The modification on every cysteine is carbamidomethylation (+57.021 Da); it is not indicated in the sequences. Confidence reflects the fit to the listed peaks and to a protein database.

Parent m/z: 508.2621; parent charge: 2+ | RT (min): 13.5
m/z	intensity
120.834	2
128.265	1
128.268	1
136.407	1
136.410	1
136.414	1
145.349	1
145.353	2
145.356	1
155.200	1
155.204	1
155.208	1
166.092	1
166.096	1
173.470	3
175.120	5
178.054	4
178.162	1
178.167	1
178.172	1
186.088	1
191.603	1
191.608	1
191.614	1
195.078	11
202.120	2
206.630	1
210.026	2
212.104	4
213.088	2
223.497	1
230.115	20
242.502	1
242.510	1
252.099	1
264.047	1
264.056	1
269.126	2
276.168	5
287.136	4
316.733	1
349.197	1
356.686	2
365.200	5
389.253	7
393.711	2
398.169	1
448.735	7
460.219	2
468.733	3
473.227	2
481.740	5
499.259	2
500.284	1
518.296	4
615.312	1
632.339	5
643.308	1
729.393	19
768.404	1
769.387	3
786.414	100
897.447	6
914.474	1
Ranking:
- TQGPNEITR	near certain
Chemical formula: C41H70N14O16 | Share of listed intensity explained: 75% | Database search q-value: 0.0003 | Source protein: Efflux pump membrane transporter BepE (acrB, Q1Q0X7) | Protein positions: 808-816 | Observed mass: 1014.510 Da | Residues whose order the peaks leave open: none
Annotation: y1 at 175.120 | y2 at 276.168 | y3 at 389.253 | y4 at 518.296 | y5 at 632.339 | y6 at 729.393 | y6++ at 365.200 | y7 at 786.414 | y7++ at 393.711 | y8 at 914.474 | b2 at 230.115 | b3 at 287.136 | y4-H2O at 500.284 | y5-NH3 at 615.312 | y6-NH3++ at 356.686 | y7-H2O at 768.404 | y7-NH3 at 769.387 | y8-NH3 at 897.447 | y8-H2O++ at 448.735 | b2-H2O at 212.104 | b2-NH3 at 213.088 | b3-H2O at 269.126 | a2 at 202.120 | parent-H2O++ at 499.259 | internal QG at 186.088 | internal GPNE at 398.169

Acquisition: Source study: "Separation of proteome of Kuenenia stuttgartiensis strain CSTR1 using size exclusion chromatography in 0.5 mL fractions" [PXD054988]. Taxonomy: Candidatus Kuenenia stuttgartensis. Recorded for this sample: run type: fraction series; strain: CSTR1; material: cell extract; extract: size exclusion fraction F3 (0.5 mL); fraction: F3. The proteins underwent trypsin digestion. Run on Orbitrap Fusion, fragmented with HCD.